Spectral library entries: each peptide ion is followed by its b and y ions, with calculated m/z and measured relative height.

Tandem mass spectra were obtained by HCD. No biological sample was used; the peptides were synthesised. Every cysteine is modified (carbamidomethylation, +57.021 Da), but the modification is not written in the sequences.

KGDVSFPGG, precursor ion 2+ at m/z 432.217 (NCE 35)
133.06 2 y2
186.12 2 b2
230.11 100 y3
244.13 1 b5²⁺
301.15 9 b3
377.18 2 y4
400.22 6 b4
487.25 9 b5
634.32 49 b6
788.39 1 b8

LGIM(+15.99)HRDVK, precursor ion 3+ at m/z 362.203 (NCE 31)
147.11 86 y1
171.11 31 b2
246.18 100 y2
401.21 26 y6²⁺
457.75 18 y7²⁺
486.26 75 y8²⁺
654.37 31 y5
801.40 19 y6

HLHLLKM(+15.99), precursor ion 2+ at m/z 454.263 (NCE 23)
166.05 67 y1
251.15 100 b2
294.15 32 y2
329.19 6 y5²⁺
371.74 20 b6²⁺
385.73 11 y6²⁺
388.21 12 b3
407.23 16 y3
501.29 29 b4
520.32 12 y4
614.38 47 b5
657.38 83 y5
742.47 17 b6

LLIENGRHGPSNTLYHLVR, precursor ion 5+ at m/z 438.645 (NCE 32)
175.12 42 y1
227.18 27 b2
262.67 41 y4²⁺
274.19 19 y2
344.20 22 y5²⁺
387.27 54 y3
400.74 7 y6²⁺
451.27 9 y7²⁺
524.33 83 y4
536.29 7 y14³⁺
551.80 2 y9²⁺
574.30 25 y15³⁺
600.33 13 y10²⁺
617.32 48 y16³⁺
628.84 9 y11²⁺
655.01 8 y17³⁺
687.39 100 y5
695.37 3 b13²⁺
697.37 11 y12²⁺
800.48 28 y6
803.93 6 y14²⁺
860.95 9 y15²⁺
901.53 11 y7
925.47 5 y16²⁺
1015.57 6 y8
1102.60 3 y9

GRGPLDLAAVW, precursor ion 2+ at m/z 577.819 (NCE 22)
205.10 63 y1
304.17 27 y2
375.20 2 y3
390.72 10 b8²⁺
426.24 58 b9²⁺
446.24 1 y4
475.77 54 b10²⁺
481.29 2 b5
559.32 1 y5
596.32 3 b6
709.40 4 b7
780.44 11 b8
851.47 81 b9
950.54 100 b10

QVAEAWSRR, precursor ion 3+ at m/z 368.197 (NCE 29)
175.12 31 y1
302.67 5 y4²⁺
338.19 42 y5²⁺
402.71 21 y6²⁺
418.25 4 y3
438.23 100 y7²⁺
487.76 11 y8²⁺